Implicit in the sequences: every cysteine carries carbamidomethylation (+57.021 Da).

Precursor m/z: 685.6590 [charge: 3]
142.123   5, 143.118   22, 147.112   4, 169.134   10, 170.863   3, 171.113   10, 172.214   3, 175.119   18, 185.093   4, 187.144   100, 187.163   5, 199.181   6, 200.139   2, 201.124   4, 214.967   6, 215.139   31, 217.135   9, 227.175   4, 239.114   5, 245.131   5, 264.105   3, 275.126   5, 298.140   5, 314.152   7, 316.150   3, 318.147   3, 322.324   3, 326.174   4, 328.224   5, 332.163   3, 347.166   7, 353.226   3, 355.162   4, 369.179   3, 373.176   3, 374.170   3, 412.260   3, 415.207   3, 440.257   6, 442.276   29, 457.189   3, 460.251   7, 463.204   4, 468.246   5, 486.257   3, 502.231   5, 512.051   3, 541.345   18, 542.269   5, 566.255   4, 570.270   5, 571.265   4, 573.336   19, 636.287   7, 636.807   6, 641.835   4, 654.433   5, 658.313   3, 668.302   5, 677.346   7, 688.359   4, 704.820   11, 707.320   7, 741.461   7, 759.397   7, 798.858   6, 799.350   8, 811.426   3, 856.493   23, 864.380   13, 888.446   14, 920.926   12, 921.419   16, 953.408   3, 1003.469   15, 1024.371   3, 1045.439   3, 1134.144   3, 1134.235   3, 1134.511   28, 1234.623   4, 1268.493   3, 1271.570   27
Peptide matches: {"TIIMSTHHMDEADILGDR": 0.50, "TIIMSTHHMDEADLLGDR": 0.50}
These differ only by I and L, which have the same mass.
Measured neutral mass: 2053.955 Da
Explained peaks, taking the likeliest candidate:
143.118	internal LG-CO
171.113	internal LG
175.119	y1
187.144	a2
199.181	internal II-CO
215.139	b2
217.135	internal IM-CO
227.175	internal II
239.114	internal TH
245.131	internal IM
275.126	internal HH
314.152	internal IMS-H2O
328.224	b3
332.163	internal IMS
347.166	y3
457.189	internal MSTH
460.251	y4
463.204	internal STHH
502.231	y9 2+
573.336	y5
636.287	y11 2+
688.359	y6
704.820	y12 2+
759.397	y7
798.858	y14 2+
864.380	y15 2+
888.446	y8
920.926	y16 2+
1003.469	y9
1134.511	y10
1271.570	y11

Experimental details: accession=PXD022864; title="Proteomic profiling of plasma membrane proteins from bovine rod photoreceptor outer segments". The study's record names Bos taurus and Mus musculus. Conditions of this sample: material: retina serial section; section number: 3. Digested with trypsin. Peptides were fragmented with HCD and the spectra were recorded on Q Exactive HF.